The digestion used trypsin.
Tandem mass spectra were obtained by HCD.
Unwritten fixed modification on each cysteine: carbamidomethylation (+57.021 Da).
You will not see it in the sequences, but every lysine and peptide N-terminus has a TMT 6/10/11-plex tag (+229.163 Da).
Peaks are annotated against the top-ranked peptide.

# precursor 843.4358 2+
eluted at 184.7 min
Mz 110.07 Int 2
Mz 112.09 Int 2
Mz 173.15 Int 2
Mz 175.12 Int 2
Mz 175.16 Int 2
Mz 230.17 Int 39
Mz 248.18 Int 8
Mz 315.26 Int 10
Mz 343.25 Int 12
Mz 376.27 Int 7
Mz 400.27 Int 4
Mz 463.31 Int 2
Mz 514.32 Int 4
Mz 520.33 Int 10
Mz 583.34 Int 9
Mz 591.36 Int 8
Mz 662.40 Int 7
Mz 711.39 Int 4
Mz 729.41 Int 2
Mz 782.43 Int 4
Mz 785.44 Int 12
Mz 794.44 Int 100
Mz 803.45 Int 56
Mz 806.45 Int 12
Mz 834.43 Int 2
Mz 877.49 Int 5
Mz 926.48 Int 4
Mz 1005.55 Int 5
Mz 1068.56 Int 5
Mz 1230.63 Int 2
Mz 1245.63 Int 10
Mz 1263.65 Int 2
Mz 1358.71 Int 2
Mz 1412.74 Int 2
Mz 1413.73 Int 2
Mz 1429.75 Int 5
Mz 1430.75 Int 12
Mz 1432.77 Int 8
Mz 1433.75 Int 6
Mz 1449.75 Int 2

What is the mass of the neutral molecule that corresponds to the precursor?
Using (m/z − 1.00728) × 2, the mass is 1684.857 Da.

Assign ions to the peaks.
376.27 y1 +K | 463.31 y2 +S | 520.33 y3 +G | 591.36 y4 +A | 662.40 y5 +A | 806.45 y7 +GS | 877.49 y8 +A | 1005.55 y9 +Q | 343.25 b1 +I | 400.27 b2 +G | 514.32 b4 +GG | 1245.63 y13-H3PO4 | 583.34 b5-H3PO4 | 711.39 b6-H3PO4 | 782.43 b7-H3PO4 | 926.48 b9-H3PO4 | 1068.56 b11-H3PO4 | 315.26 a1 | 794.44 prec-H3PO4^2 | 834.43 prec-H2O^2 | 230.17 cleaved tag

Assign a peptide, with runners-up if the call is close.
#1 IGGGS(+79.97)QAGSAAGSK (0.99)

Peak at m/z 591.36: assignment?
m/z 591.36 is identified as y4, representing the last 4 residues (AGSK), charge 1+.

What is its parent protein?
Cyclic nucleotide-binding domain-containing protein (CHLRE_07g354650v5, A0A2K3DLJ1), residues 1111 to 1124.

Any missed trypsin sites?
It has none.